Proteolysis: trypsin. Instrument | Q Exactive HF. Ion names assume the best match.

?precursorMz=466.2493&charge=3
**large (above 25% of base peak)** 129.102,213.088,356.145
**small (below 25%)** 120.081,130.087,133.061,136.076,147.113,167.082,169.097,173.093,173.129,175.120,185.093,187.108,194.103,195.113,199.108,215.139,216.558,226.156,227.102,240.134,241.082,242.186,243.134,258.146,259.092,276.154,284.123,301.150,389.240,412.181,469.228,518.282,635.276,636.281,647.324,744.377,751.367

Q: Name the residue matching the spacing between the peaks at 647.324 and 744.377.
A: gap=97.053; residue=proline (P); residue mass=97.053

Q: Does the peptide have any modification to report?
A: Modifications to report: none.

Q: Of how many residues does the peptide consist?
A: The peptide is 12 residues long.

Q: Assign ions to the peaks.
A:
y1: 147.11
y2: 276.15
y3: 389.24
y4: 518.28
y5: 647.32
y6: 744.38
b2: 242.19
y1-H2O: 129.10
y1-NH3: 130.09
y2-H2O: 258.15

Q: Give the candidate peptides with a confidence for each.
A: {"LKPDAQPEELEK": "99%"}